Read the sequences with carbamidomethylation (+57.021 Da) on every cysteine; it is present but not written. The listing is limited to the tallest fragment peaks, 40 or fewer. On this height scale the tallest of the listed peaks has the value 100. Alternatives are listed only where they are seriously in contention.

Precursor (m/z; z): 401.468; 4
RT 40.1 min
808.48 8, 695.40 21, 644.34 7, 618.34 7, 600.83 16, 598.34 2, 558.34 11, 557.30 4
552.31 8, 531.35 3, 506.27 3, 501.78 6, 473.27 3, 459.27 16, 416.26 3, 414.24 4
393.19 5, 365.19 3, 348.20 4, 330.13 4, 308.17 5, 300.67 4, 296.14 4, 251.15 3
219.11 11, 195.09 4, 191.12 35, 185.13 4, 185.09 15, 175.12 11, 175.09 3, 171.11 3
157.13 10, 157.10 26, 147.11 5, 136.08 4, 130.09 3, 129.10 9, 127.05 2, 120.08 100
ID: FAPSPTGHIHVGNLR - 99%
Chemical formula: C72H111N23O19; Theoretical neutral mass: 1601.8427 Da; Protein: Glutamate--tRNA ligase 1 (gltX1, A1B0F1); Protein positions: 6-20; Taxon: Paracoccus denitrificans; Neutral mass: 1601.843 Da; Order not fixed by the main ion series: F1-A2, P3-S4, G12-L14
Peak labels:
808.48 8 <y7>, 695.40 21 <y6>, 644.34 7 <unknown>, 618.34 7 <unknown>, 600.83 16 <y11++>, 598.34 2 <unknown>, 558.34 11 <y5>, 557.30 4 <unknown>
552.31 8 <y10++>, 531.35 3 <unknown>, 506.27 3 <internal-PTGHI>, 501.78 6 <y9++>, 473.27 3 <y8++>, 459.27 16 <y4>, 416.26 3 <unknown>, 414.24 4 <unknown>
393.19 5 <internal-PTGH>, 365.19 3 <unknown>, 348.20 4 <y6++>, 330.13 4 <unknown>, 308.17 5 <internal-GHI>, 300.67 4 <unknown>, 296.14 4 <internal-TGH>, 251.15 3 <internal-HI>
219.11 11 <b2>, 195.09 4 <internal-GH>, 191.12 35 <a2>, 185.13 4 <unknown>, 185.09 15 <internal-PS>, 175.12 11 <y1>, 175.09 3 <unknown>, 171.11 3 <unknown>
157.13 10 <unknown>, 157.10 26 <internal-VG>, 147.11 5 <unknown>, 136.08 4 <unknown>, 130.09 3 <unknown>, 129.10 9 <internal-VG-CO>, 127.05 2 <unknown>, 120.08 100 <imm. F>

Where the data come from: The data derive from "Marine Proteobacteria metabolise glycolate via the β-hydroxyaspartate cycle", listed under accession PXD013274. Species of origin: Paracoccus denitrificans PD1222. Experimental condition: strain: PD1222; material: cells; time: mid-exponential phase; extract: SDS lysate, tryptic peptides (SP3). The protease here was trypsin. Spectra from Q Exactive.